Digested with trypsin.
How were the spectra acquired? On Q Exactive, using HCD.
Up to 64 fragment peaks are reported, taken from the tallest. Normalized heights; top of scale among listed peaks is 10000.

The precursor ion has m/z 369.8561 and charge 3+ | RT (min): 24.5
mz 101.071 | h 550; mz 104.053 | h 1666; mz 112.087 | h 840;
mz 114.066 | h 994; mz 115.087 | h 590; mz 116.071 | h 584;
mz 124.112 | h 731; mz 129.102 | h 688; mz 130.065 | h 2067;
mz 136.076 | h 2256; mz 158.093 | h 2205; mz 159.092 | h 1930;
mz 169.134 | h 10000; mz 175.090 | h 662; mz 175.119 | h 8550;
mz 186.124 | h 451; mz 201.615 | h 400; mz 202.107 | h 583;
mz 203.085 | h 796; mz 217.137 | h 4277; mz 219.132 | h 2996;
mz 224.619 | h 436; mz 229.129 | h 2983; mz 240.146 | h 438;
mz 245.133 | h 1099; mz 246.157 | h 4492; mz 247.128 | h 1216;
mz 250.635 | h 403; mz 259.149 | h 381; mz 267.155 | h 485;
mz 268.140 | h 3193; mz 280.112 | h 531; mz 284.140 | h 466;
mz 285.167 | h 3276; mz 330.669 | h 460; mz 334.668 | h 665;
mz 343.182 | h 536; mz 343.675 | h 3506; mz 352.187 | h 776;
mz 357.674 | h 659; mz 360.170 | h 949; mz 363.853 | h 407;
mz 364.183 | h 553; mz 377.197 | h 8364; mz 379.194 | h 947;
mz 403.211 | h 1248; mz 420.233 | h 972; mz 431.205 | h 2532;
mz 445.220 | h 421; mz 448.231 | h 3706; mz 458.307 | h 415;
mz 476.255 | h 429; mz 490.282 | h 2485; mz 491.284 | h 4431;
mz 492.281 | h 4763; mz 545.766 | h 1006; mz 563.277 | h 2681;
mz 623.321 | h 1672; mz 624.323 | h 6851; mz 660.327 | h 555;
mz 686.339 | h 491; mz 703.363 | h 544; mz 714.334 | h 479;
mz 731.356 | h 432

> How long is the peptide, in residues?
A total of 8 residues.

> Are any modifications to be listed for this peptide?
The answer is no.

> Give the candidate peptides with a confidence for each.
QRYPWMAR
Conf.: confident, 99%
Competing matches: none found

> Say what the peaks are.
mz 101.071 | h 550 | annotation a1; mz 104.053 | h 1666 | annotation Imm-M; mz 112.087 | h 840 | annotation Imm-R-NH3;
mz 114.066 | h 994 | annotation ?; mz 115.087 | h 590 | annotation ?; mz 116.071 | h 584 | annotation ?;
mz 124.112 | h 731 | annotation ?; mz 129.102 | h 688 | annotation ?; mz 130.065 | h 2067 | annotation ?;
mz 136.076 | h 2256 | annotation Imm-Y; mz 158.093 | h 2205 | annotation y1-NH3; mz 159.092 | h 1930 | annotation Imm-W;
mz 169.134 | h 10000 | annotation ?; mz 175.090 | h 662 | annotation int MA-CO; mz 175.119 | h 8550 | annotation y1;
mz 186.124 | h 451 | annotation ?; mz 201.615 | h 400 | annotation ?; mz 202.107 | h 583 | annotation ?;
mz 203.085 | h 796 | annotation int MA; mz 217.137 | h 4277 | annotation ?; mz 219.132 | h 2996 | annotation ?;
mz 224.619 | h 436 | annotation b3²⁺; mz 229.129 | h 2983 | annotation y2-NH3; mz 240.146 | h 438 | annotation ?;
mz 245.133 | h 1099 | annotation ?; mz 246.157 | h 4492 | annotation y2; mz 247.128 | h 1216 | annotation ?;
mz 250.635 | h 403 | annotation ?; mz 259.149 | h 381 | annotation ?; mz 267.155 | h 485 | annotation b2-H2O;
mz 268.140 | h 3193 | annotation b2-NH3; mz 280.112 | h 531 | annotation ?; mz 284.140 | h 466 | annotation int PW;
mz 285.167 | h 3276 | annotation b2; mz 330.669 | h 460 | annotation y5²⁺; mz 334.668 | h 665 | annotation ?;
mz 343.182 | h 536 | annotation ?; mz 343.675 | h 3506 | annotation ?; mz 352.187 | h 776 | annotation ?;
mz 357.674 | h 659 | annotation b5-NH3²⁺; mz 360.170 | h 949 | annotation y3-NH3; mz 363.853 | h 407 | annotation p-H2O³⁺;
mz 364.183 | h 553 | annotation p-NH3³⁺; mz 377.197 | h 8364 | annotation y3; mz 379.194 | h 947 | annotation ?;
mz 403.211 | h 1248 | annotation ?; mz 420.233 | h 972 | annotation a3; mz 431.205 | h 2532 | annotation b3-NH3;
mz 445.220 | h 421 | annotation ?; mz 448.231 | h 3706 | annotation b3; mz 458.307 | h 415 | annotation ?;
mz 476.255 | h 429 | annotation ?; mz 490.282 | h 2485 | annotation ?; mz 491.284 | h 4431 | annotation ?;
mz 492.281 | h 4763 | annotation ?; mz 545.766 | h 1006 | annotation ?; mz 563.277 | h 2681 | annotation y4;
mz 623.321 | h 1672 | annotation ?; mz 624.323 | h 6851 | annotation ?; mz 660.327 | h 555 | annotation y5;
mz 686.339 | h 491 | annotation ?; mz 703.363 | h 544 | annotation a5; mz 714.334 | h 479 | annotation b5-NH3;
mz 731.356 | h 432 | annotation b5

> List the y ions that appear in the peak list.
y1, y2, y3, y4 and y5.